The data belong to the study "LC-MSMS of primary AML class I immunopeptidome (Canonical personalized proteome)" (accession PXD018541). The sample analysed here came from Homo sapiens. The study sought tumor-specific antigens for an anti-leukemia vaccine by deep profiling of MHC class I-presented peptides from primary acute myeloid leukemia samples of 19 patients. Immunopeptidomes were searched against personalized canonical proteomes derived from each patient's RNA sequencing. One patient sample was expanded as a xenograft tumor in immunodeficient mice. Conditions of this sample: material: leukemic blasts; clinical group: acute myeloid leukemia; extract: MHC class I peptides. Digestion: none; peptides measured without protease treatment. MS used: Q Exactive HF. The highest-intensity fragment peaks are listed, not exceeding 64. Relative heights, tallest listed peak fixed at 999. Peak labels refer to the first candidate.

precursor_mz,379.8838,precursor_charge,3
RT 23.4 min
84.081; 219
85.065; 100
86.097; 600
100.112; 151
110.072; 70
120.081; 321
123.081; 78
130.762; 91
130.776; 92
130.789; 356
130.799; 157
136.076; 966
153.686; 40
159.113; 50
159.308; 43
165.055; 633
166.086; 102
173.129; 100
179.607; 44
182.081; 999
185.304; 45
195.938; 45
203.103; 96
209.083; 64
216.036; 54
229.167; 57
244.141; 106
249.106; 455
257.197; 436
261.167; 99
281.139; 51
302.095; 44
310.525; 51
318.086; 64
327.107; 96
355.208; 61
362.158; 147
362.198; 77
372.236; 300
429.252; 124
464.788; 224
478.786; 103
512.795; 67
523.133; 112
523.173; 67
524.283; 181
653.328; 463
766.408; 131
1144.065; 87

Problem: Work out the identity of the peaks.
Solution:
* 182.081 = y1
* 524.283 = y4
* 653.328 = y5
* 766.408 = y6
* 244.141 = b2
* 372.236 = b3
* 429.252 = b7^2+
* 478.786 = b8^2+
* 355.208 = b3-NH3
* 84.081 = imm K-NH3
* 86.097 = imm L/I
* 136.076 = imm Y

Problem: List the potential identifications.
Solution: RSKLERSVY (confidence 99%)

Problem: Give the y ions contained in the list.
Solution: y1, y4, y5 and y6.

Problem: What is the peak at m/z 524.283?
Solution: Assignment for m/z 524.283: y4, i.e. the last 4 residues (RSVY), charge 1+.

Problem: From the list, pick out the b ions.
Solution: b2, b3, b7 and b8.